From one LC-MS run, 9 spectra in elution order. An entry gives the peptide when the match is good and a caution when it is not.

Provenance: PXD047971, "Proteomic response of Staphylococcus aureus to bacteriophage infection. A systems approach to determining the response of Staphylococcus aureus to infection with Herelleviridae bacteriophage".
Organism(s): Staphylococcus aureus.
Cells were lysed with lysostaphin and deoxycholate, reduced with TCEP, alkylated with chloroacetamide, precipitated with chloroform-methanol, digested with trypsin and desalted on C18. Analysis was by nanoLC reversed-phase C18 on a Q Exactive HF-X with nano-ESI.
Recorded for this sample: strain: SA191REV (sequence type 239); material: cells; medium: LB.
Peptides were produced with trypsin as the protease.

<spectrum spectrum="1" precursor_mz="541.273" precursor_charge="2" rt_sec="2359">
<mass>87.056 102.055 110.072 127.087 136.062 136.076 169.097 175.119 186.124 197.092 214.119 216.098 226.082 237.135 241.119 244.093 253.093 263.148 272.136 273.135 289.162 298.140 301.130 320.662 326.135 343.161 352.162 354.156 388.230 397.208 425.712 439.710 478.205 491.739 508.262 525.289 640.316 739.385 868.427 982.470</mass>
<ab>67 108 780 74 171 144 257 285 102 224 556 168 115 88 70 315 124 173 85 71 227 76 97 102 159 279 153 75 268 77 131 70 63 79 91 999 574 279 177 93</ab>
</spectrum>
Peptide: VNEVDHVNR
Estimated probability: 99%
Share of listed intensity explained: 85% | Backbone bonds with an ion: 8 of 8 | Measured neutral mass: 1080.531 Da | Order not fixed by the main ion series: none
Fragment assignments:
- 87.056: immonium N
- 102.055: immonium E
- 110.072: immonium H
- 175.119: y1
- 186.124: a2
- 197.092: b2-NH3
- 214.119: b2
- 216.098: internal-NE-CO
- 226.082: internal-NE-H2O
- 237.135: internal-HV
- 244.093: internal-NE
- 253.093: internal-DH
- 263.148: y4^2+
- 272.136: y2-NH3
- 289.162: y2
- 320.662: y5^2+
- 326.135: b3-NH3
- 343.161: b3
- 352.162: internal-VDH
- 388.230: y3
- 425.712: y7-H2O^2+
- 491.739: y8^2+
- 508.262: y4-NH3
- 525.289: y4
- 640.316: y5
- 739.385: y6
- 868.427: y7
- 982.470: y8

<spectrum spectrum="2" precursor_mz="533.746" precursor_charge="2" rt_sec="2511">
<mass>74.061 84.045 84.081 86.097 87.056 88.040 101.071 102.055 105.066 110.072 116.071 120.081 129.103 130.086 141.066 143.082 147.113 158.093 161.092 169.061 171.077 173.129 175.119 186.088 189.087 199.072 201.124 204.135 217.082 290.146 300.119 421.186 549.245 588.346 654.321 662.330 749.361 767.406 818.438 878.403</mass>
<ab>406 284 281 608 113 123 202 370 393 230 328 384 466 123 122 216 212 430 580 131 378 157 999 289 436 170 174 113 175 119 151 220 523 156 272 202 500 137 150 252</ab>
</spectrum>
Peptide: TSESIQMDR
Estimated probability: 99%
Share of listed intensity explained: 64% | Backbone bonds with an ion: 7 of 8 | Measured neutral mass: 1065.477 Da | Order not fixed by the main ion series: T1-S2
Fragment assignments:
- 74.061: a1
- 84.045: immonium E-H2O
- 86.097: immonium L/I
- 88.040: immonium D
- 101.071: immonium Q
- 102.055: immonium E
- 158.093: y1-NH3
- 161.092: a2
- 171.077: b2-H2O
- 173.129: internal-SI-CO
- 175.119: y1
- 189.087: b2
- 199.072: internal-SE-H2O
- 201.124: internal-SI
- 217.082: internal-SE
- 290.146: y2
- 300.119: b3-H2O
- 421.186: y3
- 549.245: y4
- 662.330: y5
- 749.361: y6
- 878.403: y7

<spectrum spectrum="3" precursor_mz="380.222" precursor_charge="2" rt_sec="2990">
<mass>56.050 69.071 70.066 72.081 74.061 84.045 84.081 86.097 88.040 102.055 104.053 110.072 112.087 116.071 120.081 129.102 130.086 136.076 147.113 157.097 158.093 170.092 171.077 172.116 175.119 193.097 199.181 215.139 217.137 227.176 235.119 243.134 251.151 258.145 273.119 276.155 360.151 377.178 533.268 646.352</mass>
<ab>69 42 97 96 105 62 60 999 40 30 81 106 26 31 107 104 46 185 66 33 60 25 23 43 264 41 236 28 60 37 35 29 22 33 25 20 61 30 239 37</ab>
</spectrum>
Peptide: ILGVSDR
Estimated probability: 90%
Share of listed intensity explained: 61% | Backbone bonds with an ion: 4 of 6 | Measured neutral mass: 758.429 Da | Order not fixed by the main ion series: G3-V4, S5-D6
Fragment assignments:
- 72.081: immonium V
- 86.097: immonium L/I
- 88.040: immonium D
- 112.087: immonium R-NH3
- 129.102: internal-GV-CO
- 157.097: internal-GV
- 158.093: y1-NH3
- 175.119: y1
- 199.181: a2
- 227.176: b2
- 273.119: y2-NH3
- 360.151: y3-NH3
- 377.178: y3
- 533.268: y5
- 646.352: y6

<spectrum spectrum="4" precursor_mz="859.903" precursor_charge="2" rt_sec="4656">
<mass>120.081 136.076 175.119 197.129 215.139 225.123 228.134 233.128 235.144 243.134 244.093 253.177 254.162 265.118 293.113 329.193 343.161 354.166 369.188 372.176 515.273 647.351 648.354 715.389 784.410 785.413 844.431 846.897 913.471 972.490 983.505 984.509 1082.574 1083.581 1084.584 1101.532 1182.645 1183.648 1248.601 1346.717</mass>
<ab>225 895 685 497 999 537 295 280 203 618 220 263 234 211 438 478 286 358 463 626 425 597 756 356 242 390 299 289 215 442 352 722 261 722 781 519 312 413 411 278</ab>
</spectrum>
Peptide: LNDQFEQETVWGPR
Estimated probability: 90%
Share of listed intensity explained: 26% | Backbone bonds with an ion: 10 of 13 | Measured neutral mass: 1717.791 Da | Order not fixed by the main ion series: L1-N2, T9-V10, G12-P13
Fragment assignments:
- 120.081: immonium F
- 175.119: y1
- 228.134: b2
- 254.162: y2-H2O
- 329.193: y3
- 343.161: b3
- 515.273: y4
- 715.389: y6
- 844.431: y7
- 972.490: y8
- 1101.532: y9
- 1248.601: y10

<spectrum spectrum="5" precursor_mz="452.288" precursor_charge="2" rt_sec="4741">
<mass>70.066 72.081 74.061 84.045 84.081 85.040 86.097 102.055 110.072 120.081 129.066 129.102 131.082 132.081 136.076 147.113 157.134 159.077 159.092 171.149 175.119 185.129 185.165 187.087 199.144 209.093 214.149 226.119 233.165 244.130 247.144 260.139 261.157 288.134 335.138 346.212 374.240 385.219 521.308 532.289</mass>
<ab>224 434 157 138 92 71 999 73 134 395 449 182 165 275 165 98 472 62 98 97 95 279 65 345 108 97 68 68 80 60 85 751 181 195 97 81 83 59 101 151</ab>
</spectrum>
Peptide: ALVVFLNK
Estimated probability: 80%
Measured neutral mass: 902.561 Da
Fragment assignments:
- 72.081: immonium V
- 84.081: immonium K-NH3
- 86.097: immonium L/I
- 120.081: immonium F
- 129.102: y1-H2O
- 147.113: y1
- 157.134: a2
- 185.129: b2
- 244.130: y2-NH3
- 261.157: y2
- 346.212: internal-VVF
- 374.240: y3
- 521.308: y4

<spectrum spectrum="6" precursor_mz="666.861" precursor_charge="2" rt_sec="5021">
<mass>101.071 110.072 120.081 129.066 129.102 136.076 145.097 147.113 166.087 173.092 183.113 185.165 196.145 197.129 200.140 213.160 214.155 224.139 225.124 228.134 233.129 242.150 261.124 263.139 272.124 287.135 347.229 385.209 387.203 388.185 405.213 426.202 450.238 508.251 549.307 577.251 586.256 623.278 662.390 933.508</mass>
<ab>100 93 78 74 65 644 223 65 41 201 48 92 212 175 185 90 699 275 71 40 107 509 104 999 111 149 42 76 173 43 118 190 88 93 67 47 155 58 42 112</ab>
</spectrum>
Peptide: VLAEALIN[Deamidated]EGFR
Estimated probability: 50%
Measured neutral mass: 1331.707 Da
Fragment assignments:
- 120.081: immonium F
- 185.165: a2
- 213.160: b2
- 508.251: y4
- 623.278: y5

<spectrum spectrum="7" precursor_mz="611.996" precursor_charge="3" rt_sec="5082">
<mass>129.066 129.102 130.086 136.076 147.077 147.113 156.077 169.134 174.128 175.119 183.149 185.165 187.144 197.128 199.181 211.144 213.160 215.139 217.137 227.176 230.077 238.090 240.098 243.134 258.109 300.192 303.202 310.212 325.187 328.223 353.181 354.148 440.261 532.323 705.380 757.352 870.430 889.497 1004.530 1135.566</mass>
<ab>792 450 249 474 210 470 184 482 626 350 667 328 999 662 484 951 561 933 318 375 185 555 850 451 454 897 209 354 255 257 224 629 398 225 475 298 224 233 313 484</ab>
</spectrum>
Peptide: EQILTIMDALHQHGVK isolated at M+1
Estimated probability: 99%
Share of listed intensity explained: 29% | Backbone bonds with an ion: 8 of 15 | Measured neutral mass: 1832.966 Da (M+1 peak) | Order not fixed by the main ion series: E1-Q2, I3-I6, A9-L10, H11-Q12, G14-V15
Fragment assignments:
- 129.102: y1-H2O
- 130.086: y1-NH3
- 147.113: y1
- 240.098: b2-H2O
- 258.109: b2
- 303.202: y3
- 310.212: internal-ILT-H2O
- 328.223: internal-ILT
- 353.181: b3-H2O
- 440.261: y4
- 705.380: y6
- 889.497: y8
- 1004.530: y9
- 1135.566: y10

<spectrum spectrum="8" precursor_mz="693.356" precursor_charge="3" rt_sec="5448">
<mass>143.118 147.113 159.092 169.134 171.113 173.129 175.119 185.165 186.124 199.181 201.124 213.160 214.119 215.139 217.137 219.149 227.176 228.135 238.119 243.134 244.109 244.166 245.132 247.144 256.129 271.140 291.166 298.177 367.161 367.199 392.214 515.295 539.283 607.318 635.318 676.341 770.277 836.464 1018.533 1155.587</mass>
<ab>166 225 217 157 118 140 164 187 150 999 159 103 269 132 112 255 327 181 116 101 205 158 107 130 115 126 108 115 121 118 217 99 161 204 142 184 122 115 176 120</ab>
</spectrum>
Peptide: LIEPSAFYHTLQHFTGSK isolated at M+2
Estimated probability: 90%
Share of listed intensity explained: 39% | Backbone bonds with an ion: 8 of 17 | Measured neutral mass: 2077.046 Da (M+2 peak) | Order not fixed by the main ion series: E3-Y8, T10-Q12, G16-S17
Fragment assignments:
- 147.113: y1
- 199.181: a2
- 227.176: b2
- 238.119: internal-PSA-H2O
- 256.129: internal-PSA
- 291.166: y3
- 392.214: y4
- 539.283: y5
- 676.341: y6
- 1018.533: y9
- 1155.587: y10

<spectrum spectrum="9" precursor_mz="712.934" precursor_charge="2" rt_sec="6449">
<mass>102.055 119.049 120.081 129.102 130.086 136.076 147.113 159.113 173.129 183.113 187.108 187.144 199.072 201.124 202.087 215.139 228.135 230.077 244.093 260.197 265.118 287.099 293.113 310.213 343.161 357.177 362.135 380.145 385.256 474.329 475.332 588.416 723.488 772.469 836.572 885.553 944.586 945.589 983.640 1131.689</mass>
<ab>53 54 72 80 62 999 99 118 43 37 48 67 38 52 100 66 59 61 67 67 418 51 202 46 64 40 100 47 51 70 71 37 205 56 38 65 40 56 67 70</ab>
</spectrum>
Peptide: INDVFIPLKPLR
Estimated probability: 90%
Share of listed intensity explained: 14% | Backbone bonds with an ion: 6 of 11 | Measured neutral mass: 1423.853 Da | Order not fixed by the main ion series: I1-N2, P7-K9, P10-R12
Fragment assignments:
- 120.081: immonium F
- 228.135: b2
- 343.161: b3
- 385.256: y3
- 723.488: y6
- 836.572: y7
- 983.640: y8